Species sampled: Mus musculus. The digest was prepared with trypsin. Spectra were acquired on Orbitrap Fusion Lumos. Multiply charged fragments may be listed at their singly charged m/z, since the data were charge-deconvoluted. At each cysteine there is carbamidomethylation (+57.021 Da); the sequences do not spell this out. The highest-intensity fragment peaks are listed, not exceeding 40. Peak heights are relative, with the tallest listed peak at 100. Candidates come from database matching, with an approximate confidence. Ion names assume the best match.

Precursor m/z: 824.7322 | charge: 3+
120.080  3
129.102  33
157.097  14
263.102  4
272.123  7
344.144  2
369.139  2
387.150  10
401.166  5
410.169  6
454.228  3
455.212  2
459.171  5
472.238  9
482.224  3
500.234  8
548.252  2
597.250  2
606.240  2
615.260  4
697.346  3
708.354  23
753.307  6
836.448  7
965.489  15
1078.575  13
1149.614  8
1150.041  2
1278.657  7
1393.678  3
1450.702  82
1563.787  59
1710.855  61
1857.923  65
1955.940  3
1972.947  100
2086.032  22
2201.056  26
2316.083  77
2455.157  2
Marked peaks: 708.354 = y6, 836.448 = y7 +K, 965.489 = y8 +E, 1078.575 = y9 +I, 1149.614 = y10 +A, 1278.657 = y11 +E, 1393.678 = y12 +D, 697.346 = y12++, 1450.702 = y13 +G, 1563.787 = y14 +I, 1710.855 = y15 +F, 1857.923 = y16 +F, 1972.947 = y17 +D, 2086.032 = y18 +L, 2201.056 = y19 +D, 2316.083 = y20 +D, 157.097 = b2 +GV, 272.123 = b3 +D, 387.150 = b4 +D, 500.234 = b5 +L, 615.260 = b6 +D, 1150.041 = y20-NH3++, 369.139 = b4-H2O, 482.224 = b5-H2O, 597.250 = b6-H2O, 129.102 = a2, 472.238 = a5, 263.102 = internal DF, 344.144 = internal DDL, 410.169 = internal DFF, 459.171 = internal DDLD, 120.080 = immonium F
Rank 1: GVDDLDFFIGDEAIEKPTYAT[Formyl]K, low; GVDDLDFFIGDEAIEKPT[Formyl]YATK, low